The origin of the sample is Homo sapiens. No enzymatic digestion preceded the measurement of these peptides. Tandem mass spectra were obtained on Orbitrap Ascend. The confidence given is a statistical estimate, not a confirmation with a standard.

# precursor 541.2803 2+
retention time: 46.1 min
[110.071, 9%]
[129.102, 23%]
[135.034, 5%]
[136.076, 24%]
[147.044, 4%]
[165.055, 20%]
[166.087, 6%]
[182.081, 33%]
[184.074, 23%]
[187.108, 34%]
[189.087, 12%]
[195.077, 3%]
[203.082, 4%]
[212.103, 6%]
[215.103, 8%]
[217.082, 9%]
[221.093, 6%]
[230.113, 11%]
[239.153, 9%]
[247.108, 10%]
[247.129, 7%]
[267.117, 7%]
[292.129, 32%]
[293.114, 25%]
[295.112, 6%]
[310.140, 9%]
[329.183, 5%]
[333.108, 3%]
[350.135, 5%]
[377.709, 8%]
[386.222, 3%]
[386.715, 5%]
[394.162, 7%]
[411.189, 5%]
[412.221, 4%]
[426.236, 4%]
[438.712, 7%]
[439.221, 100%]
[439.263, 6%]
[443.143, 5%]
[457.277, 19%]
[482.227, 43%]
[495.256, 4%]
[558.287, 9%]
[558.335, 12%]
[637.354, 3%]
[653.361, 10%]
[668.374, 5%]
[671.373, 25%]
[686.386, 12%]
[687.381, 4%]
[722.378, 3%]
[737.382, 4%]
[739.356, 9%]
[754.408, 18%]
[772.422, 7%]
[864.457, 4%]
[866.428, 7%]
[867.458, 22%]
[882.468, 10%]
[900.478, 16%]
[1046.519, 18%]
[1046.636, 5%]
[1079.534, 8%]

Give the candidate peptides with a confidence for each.
DVKGGTLTQY
Est. probability: 99%

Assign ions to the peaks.
immonium Y at 136.076; y(1) at 182.081; a(2) at 187.108; b(2) at 215.103; y(2)-H2O at 292.129; y(2)-NH3 at 293.114; y(2) at 310.140; GGTL internal at 329.183; b(8)-H2O(2+) at 377.709; b(8)(2+) at 386.715; y(3)-NH3 at 394.162; y(3) at 411.189; b(6) at 558.287; b(7)-H2O at 653.361; b(7) at 671.373; y(7) at 739.356; b(8)-H2O at 754.408; b(8) at 772.422; y(8) at 867.458; b(9)-H2O at 882.468; b(9) at 900.478